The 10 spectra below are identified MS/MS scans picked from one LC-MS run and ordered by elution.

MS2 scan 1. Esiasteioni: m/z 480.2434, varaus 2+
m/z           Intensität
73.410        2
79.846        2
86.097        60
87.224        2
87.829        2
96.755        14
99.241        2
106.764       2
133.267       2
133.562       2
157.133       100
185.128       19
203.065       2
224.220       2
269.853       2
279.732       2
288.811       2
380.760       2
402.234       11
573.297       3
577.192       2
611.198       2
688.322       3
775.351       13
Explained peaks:
402.234: y4
573.297: y6 +GN
688.322: y7 +D
775.351: y8 +S
185.128: b2 +AI
157.133: a2
203.065: int SD
86.097: immonium L/I
Suggested sequence: AISDGNPTGK [good]
Calculated mass: 958.4720 Da

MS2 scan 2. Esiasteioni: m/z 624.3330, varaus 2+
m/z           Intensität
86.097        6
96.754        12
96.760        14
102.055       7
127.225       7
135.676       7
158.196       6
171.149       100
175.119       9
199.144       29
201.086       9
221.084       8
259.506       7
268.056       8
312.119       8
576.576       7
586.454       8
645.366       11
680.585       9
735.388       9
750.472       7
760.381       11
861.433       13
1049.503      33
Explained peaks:
175.119: y1 +R
645.366: y6
760.381: y7 +D
861.433: y8 +T
1049.503: y10 +ST
199.144: b2 +VV
171.149: a2
86.097: immonium L/I
Suggested sequence: VVSTTDGQTLAR [good]
Calculated mass: 1246.6517 Da

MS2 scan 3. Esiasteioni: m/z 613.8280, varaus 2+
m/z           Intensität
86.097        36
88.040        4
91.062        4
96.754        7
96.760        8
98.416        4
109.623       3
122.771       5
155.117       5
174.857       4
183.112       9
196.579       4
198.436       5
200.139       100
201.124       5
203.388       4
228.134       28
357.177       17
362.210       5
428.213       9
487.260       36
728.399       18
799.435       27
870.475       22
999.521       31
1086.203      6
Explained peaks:
487.260: y4
728.399: y6 +IQ
799.435: y7 +A
870.475: y8 +A
999.521: y9 +E
228.134: b2 +NI
357.177: b3 +E
428.213: b4 +A
200.139: a2
86.097: immonium L/I
Suggested sequence: NIEAAIQPNTR [firm]
Calculated mass: 1225.6415 Da

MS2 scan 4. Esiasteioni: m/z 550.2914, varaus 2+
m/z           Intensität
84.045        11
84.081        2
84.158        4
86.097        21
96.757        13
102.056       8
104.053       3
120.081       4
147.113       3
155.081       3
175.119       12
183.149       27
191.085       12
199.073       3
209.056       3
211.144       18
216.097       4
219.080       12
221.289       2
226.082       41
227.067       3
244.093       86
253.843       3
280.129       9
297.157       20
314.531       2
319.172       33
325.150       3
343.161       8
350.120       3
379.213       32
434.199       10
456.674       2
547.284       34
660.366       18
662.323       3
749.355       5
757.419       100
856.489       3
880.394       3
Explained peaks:
175.119: y1 +R
319.172: y3 +GS
434.199: y4 +D
547.284: y5 +I
660.366: y6 +I
757.419: y7 +P
379.213: y7 2+
856.489: y8 +V
244.093: b2 +EN
343.161: b3 +V
226.082: b2-H2O
227.067: b2-NH3
325.150: b3-H2O
102.056: a1
216.097: a2
183.149: int PI-CO
211.144: int PI
84.045: immonium E-H2O
86.097: immonium L/I
Suggested sequence: ENVPIIDGSR [firm]
Calculated mass: 1098.5669 Da

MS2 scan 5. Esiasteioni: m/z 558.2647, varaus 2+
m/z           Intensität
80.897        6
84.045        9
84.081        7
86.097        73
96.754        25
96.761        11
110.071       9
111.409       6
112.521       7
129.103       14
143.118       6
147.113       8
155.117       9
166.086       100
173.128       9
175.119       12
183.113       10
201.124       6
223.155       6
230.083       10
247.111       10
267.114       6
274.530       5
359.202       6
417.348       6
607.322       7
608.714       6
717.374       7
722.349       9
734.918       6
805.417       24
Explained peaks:
175.119: y1 +R
607.322: y5
722.349: y6 +D
247.111: b2 +VM(ox)
805.417: y7-CH4SO
183.113: b2-CH4SO
86.097: immonium L/I
Suggested sequence: VM(ox)FDTAM(ox)LR [firm]
Calculated mass: 1114.5151 Da

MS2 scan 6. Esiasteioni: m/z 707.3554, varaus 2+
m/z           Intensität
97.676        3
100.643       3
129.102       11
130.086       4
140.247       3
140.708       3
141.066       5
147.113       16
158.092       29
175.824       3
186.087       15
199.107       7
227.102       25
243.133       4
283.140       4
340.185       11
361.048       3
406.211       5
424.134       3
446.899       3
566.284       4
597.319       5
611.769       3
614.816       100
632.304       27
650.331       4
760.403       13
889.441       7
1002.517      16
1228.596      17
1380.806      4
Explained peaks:
147.113: y1 +K
406.211: y3 +C(cam)V
632.304: y5 +PE
760.403: y6 +K
889.441: y7 +E
1002.517: y8 +L
566.284: y9 2+ +E
614.816: y10 2+ +P
650.331: y11 2+ +A
186.087: b2 +NA
283.140: b3 +P
129.102: y1-H2O
130.086: y1-NH3
158.092: a2
199.107: int PE-CO
227.102: int PE
243.133: int EL
340.185: int PEL
597.319: int PELEK
Suggested sequence: NAPELEKPEC(cam)VK [firm]
Calculated mass: 1412.6970 Da

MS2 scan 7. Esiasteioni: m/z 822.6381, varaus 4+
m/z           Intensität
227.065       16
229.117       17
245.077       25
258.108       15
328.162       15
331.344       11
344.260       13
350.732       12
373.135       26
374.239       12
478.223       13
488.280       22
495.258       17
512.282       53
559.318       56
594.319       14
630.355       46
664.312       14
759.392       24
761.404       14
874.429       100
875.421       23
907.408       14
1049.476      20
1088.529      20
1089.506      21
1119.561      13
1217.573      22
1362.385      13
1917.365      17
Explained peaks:
374.239: y3 +QVK
488.280: y4 +N
559.318: y5 +A
630.355: y6 +A
759.392: y7 +E
874.429: y8 +D
1088.529: y10 +DV
1217.573: y11 +E
512.282: b5
664.312: y12-H2O 2+
495.258: b5-NH3
594.319: b6-NH3
227.065: int DE-H2O
229.117: int DL
245.077: int DE
258.108: int QE
328.162: int NNV
373.135: int QED
Suggested sequence: AINNVVAAC(cam)KNESVDEDLQEDVDEAANQVK [good]
Calculated mass: 3286.5259 Da

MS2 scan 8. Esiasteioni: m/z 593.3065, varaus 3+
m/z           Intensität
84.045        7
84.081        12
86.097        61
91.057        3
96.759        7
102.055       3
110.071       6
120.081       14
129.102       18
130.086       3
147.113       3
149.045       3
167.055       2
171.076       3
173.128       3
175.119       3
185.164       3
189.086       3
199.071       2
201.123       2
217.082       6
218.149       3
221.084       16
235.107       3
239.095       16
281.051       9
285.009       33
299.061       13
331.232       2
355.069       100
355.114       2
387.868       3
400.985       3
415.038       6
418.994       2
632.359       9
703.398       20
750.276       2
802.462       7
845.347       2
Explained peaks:
147.113: y1 +K
218.149: y2 +A
331.232: y3 +I
632.359: y6 +ATE
703.398: y7 +A
802.462: y8 +V
217.082: b2 +TD
750.276: b7
129.102: y1-H2O
130.086: y1-NH3
201.123: y2-NH3
199.071: b2-H2O
845.347: b8-H2O
189.086: a2
84.045: immonium E-H2O
84.081: immonium K-NH3
86.097: immonium L/I
102.055: immonium E
Suggested sequence: TDSTSEELLVAATEIAK [firm]
Calculated mass: 1776.8993 Da

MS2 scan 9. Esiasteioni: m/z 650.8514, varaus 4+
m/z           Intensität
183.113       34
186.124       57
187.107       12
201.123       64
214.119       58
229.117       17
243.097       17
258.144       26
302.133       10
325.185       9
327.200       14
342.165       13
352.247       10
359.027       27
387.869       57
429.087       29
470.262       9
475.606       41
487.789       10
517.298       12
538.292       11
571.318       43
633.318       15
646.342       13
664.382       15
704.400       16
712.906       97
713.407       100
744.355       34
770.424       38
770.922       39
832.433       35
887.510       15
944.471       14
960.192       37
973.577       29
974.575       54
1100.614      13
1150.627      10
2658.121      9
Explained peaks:
517.298: y4
646.342: y5 +E
887.510: y7 +IK
1100.614: y9 +NV
664.382: y11 2+ +VQ
712.906: y12 2+ +P
475.606: y12 3+
770.424: y13 2+ +D
229.117: b2 +EV
633.318: b5 +FKE
258.144: y2-NH3
704.400: y12-NH3 2+
744.355: b6-H2O
944.471: b8-H2O
201.123: a2
302.133: int SVD
325.185: int PVQ
327.200: int NVI
538.292: int PVQNV
713.407: y12 2+ iso1
770.922: y13 2+ iso1
Suggested sequence: EVFKEELSVDPVQNVIKEIEQK [good]
Calculated mass: 2599.3745 Da

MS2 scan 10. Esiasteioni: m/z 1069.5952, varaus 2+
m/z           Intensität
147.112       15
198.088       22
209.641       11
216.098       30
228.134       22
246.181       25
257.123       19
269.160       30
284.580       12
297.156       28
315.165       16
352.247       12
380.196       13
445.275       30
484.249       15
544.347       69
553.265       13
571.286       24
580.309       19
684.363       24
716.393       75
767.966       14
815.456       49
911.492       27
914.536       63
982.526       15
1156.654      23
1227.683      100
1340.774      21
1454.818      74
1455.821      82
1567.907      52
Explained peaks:
147.112: y1 +K
246.181: y2 +V
445.275: y4 +AQ
544.347: y5 +V
716.393: y7 +GD
815.456: y8 +V
914.536: y9 +V
1156.654: y11 +EI
1227.683: y12 +A
1340.774: y13 +I
1454.818: y14 +N
1567.907: y15 +I
216.098: b3 +GGT
315.165: b4 +V
571.286: b6 +QQ
684.363: b7 +I
911.492: b9 +NI
982.526: b10 +A
198.088: b3-H2O
297.156: b4-H2O
553.265: b6-H2O
228.134: int VQ
257.123: int QQ
484.249: int QQIN
1455.821: y14 iso1
Suggested sequence: GGTVQQINIAEIVVGDVAQVK [firm]
Calculated mass: 2137.1743 Da

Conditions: Species sampled: Trichoplax sp. H2. Recorded for this sample: material: whole animals. Enzymatic digestion was performed using trypsin. Fragment spectra were generated by HCD and measured on Q Exactive.